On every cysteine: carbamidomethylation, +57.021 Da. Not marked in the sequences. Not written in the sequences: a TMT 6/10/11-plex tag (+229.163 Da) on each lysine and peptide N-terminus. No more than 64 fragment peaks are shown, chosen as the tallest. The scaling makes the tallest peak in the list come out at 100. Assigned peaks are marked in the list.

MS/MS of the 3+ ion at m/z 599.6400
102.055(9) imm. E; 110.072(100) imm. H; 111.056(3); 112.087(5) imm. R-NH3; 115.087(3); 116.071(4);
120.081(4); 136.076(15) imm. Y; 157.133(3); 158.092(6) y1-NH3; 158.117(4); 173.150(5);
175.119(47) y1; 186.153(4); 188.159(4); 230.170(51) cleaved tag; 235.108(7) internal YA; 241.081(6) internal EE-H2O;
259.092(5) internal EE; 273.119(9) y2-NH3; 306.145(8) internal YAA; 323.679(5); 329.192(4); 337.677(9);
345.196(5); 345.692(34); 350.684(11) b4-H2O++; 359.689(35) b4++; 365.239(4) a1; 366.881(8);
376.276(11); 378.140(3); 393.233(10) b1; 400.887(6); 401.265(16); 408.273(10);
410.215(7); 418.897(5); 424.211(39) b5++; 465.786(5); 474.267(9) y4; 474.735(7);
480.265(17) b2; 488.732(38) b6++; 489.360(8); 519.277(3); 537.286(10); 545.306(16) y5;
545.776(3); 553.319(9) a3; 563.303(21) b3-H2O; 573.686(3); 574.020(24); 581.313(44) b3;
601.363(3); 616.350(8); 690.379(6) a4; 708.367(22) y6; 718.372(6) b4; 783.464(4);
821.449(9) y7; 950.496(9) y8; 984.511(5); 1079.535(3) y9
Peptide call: YSTHEEIYAAIDR
How sure: 99%
Mods: only the fixed ones; Elemental formula: C77[13C]4H122N19[15N]O26; Precursor error: +2.1 ppm; Share of listed intensity explained: 70%; Cleavages seen: 10 of 12; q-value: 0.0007; From protein: Collagen alpha-5(VI) chain (Col6a5, A6H584); Organism: Mus musculus; Neutral mass: 1795.898 Da

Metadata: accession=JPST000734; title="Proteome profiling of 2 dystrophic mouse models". The material is from Mus musculus. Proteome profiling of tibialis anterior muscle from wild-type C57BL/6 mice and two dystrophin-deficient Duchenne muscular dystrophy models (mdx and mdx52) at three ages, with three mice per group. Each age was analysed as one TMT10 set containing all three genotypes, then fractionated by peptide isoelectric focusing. Experimental condition: strain: C57BL/6 background; material: tibialis anterior muscle; health: mixed: healthy and Duchenne muscular dystrophy models; multiplexed genotypes: wild type, mdx, mdx52 (3 mice each); fraction: IEF fraction 56. Enzyme: trypsin. Fragment spectra were generated by HCD and measured on Q Exactive.